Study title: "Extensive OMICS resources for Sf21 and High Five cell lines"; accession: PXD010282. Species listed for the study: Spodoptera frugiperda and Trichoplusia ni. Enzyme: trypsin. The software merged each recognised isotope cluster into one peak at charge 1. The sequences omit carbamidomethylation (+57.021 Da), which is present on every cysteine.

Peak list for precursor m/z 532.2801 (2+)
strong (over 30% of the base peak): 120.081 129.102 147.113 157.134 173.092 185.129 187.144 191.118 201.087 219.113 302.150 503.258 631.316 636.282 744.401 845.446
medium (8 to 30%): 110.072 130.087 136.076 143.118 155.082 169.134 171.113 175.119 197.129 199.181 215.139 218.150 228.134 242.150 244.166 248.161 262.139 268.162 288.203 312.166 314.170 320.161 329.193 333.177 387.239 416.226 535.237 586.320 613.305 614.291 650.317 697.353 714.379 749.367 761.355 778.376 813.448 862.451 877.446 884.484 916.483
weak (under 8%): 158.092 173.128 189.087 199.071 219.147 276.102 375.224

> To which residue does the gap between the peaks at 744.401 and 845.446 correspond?
The spacing of 101.045 matches threonine (T), whose residue mass is 101.048.

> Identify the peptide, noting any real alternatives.
FATLQSSPGR
Confidence in the match: 99%

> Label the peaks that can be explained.
120.081 = imm F | 155.082 = int(PG) | 158.092 = y1-NH3+ | 173.092 = int(AT) | 175.119 = y1+ | 187.144 = int(TL-CO) | 191.118 = a2+ | 197.129 = int(TL-H2O) | 215.139 = int(TL) | 219.113 = b2+ | 242.150 = int(LQ) | 302.150 = b3-H2O+ | 312.166 = y3-NH3+ | 320.161 = b3+ | 329.193 = y3+ | 416.226 = y4+ | 503.258 = y5+ | 613.305 = y6-H2O+ | 614.291 = y6-NH3+ | 631.316 = y6+ | 744.401 = y7+ | 845.446 = y8+ | 916.483 = y9+

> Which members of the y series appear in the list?
y1, y3, y4, y5, y6, y7, y8 and y9.

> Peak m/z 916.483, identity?
mz=916.483; ion=y9+; description=the last 9 residues (ATLQSSPGR), charge 1+

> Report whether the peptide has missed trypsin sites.
No, none.

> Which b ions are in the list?
b2 and b3.